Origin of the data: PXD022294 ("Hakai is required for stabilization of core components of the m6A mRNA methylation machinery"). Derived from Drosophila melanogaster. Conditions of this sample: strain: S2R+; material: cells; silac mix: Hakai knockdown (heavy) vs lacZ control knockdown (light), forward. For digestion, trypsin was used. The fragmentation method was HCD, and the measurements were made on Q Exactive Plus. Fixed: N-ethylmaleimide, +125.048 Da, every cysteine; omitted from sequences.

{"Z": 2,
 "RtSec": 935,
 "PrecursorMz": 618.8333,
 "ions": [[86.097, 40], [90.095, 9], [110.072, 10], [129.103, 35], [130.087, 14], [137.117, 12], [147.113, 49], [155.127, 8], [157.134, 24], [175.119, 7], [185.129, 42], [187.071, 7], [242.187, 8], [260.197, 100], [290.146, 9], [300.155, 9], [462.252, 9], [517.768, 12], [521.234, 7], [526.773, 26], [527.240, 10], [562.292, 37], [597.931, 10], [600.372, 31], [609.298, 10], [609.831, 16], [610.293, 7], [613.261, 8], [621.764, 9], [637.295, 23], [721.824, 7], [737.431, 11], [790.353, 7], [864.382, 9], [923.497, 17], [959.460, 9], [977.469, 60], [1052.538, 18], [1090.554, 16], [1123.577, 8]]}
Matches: {"IAEGEHPKDIK": "high, 99%"}
Molecular formula: C54H89N15O18; Cleavages seen: 7 of 10; Protein: dolichyl-diphosphooligosaccharide--protein glycotransferase (Stt3B, Q7KN63); Residues: 656-666; Species: Drosophila melanogaster; Neutral mass: 1235.652 Da; Stretches of unproven order: G4-E5, P7-D9
Interpreted peaks: Imm-L/I 86.097 | Imm-H 110.072 | y1-H2O 129.103 | y1-NH3 130.087 | y1 147.113 | a2 157.134 | b2 185.129 | internal-EG 187.071 | y2-H2O 242.187 | y2 260.197 | y8++ 462.252 | y9-H2O++ 517.768 | y9++ 526.773 | y10++ 562.292 | y5 600.372 | a6 609.298 | precursor-H2O++ 609.831 | b6 637.295 | y6 737.431 | y8 923.497 | b9-H2O 959.460 | b9 977.469 | y9 1052.538 | b10 1090.554 | y10 1123.577